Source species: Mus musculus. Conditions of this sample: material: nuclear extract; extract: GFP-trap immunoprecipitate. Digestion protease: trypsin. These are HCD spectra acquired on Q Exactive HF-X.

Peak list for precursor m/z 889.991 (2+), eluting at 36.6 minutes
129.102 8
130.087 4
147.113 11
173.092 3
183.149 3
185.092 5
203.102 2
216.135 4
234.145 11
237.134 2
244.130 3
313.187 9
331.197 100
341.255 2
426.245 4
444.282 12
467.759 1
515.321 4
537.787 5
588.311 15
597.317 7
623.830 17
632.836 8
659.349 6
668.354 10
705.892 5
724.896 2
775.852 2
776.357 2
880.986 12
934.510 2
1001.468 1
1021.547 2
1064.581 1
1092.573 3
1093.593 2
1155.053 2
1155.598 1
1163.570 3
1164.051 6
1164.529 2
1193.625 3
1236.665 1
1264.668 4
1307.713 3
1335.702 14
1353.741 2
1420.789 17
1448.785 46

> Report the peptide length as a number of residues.
Peptide length = 18 residues.

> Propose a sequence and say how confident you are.
ATPRPTPVNSATAALPSK
ID confidence: 99%
Other possibilities: none in contention

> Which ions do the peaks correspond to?
y(1)	147.11
y(2)	234.15
y(3)	331.20
y(4)	444.28
y(5)	515.32
y(14)	1353.74
b(2)	173.09
b(4)	426.25
b(9)	934.51
b(9)²⁺	467.76
b(10)	1021.55
b(11)	1092.57
b(12)	1193.63
b(12)²⁺	597.32
b(13)	1264.67
b(13)²⁺	632.84
b(14)	1335.70
b(14)²⁺	668.35
b(15)	1448.79
b(15)²⁺	724.90
y(1)-H2O	129.10
y(1)-NH3	130.09
y(2)-H2O	216.14
y(3)-H2O	313.19
b(11)-H2O²⁺	537.79
b(12)-H2O²⁺	588.31
b(13)-H2O²⁺	623.83
b(14)-H2O²⁺	659.35
a(11)	1064.58
a(13)	1236.67
a(14)	1307.71
a(15)	1420.79
p-H2O²⁺	880.99
internal PS	185.09
internal ATA	244.13

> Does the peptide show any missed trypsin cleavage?
No missed cleavages.

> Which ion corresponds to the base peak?
m/z 331.197 is identified as y(3), representing the last 3 residues (PSK), charge 1+.

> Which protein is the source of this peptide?
Treacle protein (Tcof1, O08784), residues 103 to 120.

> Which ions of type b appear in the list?
b2, b4, b9, b10, b11, b12, b13, b14 and b15.